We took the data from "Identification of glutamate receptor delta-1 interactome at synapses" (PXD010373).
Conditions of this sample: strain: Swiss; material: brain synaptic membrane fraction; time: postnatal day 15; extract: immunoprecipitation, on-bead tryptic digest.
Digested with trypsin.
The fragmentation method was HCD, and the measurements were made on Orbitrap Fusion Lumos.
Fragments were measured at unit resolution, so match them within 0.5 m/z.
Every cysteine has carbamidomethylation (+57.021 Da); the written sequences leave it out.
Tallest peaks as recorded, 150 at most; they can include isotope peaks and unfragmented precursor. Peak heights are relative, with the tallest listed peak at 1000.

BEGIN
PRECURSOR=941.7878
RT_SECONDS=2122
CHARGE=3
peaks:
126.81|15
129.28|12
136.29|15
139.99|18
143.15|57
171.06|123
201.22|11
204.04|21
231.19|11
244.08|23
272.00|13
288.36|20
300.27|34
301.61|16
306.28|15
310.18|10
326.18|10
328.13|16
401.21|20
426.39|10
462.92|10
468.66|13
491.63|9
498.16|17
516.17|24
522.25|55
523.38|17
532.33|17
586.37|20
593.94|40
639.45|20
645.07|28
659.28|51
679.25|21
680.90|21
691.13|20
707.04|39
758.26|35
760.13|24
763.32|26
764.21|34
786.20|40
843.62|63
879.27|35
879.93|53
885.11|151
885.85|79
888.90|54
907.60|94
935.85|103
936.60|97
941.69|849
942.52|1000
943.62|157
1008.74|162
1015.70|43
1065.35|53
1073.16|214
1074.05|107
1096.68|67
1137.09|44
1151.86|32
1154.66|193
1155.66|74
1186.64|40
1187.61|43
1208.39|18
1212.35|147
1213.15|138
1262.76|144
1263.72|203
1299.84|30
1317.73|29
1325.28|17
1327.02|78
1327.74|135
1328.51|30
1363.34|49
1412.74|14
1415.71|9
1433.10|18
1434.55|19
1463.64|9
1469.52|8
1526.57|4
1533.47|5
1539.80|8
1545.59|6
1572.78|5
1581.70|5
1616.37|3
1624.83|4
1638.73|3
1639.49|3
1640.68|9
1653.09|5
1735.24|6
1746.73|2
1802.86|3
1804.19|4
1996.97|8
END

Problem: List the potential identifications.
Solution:
1. VAETDYEMAETQRIPSSQQHPHLR 99%

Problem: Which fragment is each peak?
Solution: [(288.36, "y2"), (522.25, "y4"), (659.28, "y5"), (1186.64, "y10"), (593.94, "y10^2"), (1299.84, "y11"), (907.60, "y15^2"), (1008.74, "y17^2"), (1073.16, "y18^2"), (1154.66, "y19^2"), (1212.35, "y20^2"), (1262.76, "y21^2"), (1327.02, "y22^2"), (885.11, "y22^3"), (171.06, "b2"), (300.27, "b3"), (401.21, "b4"), (201.22, "b4^2"), (516.17, "b5"), (679.25, "b6"), (763.32, "b13^2"), (1151.86, "b20^2"), (1325.28, "b23^2"), (498.16, "b5-H2O"), (143.15, "a2"), (935.85, "p-H2O^3"), (523.38, "y4 M+1")]

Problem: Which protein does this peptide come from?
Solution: Neurofibromin PH domain-containing protein (Nf1, Q3TYD2), residues 778 to 801.

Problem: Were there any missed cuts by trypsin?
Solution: 1 in total, after R13.

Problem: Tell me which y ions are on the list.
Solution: y2, y4, y5, y10, y11, y15, y17, y18, y19, y20, y21 and y22.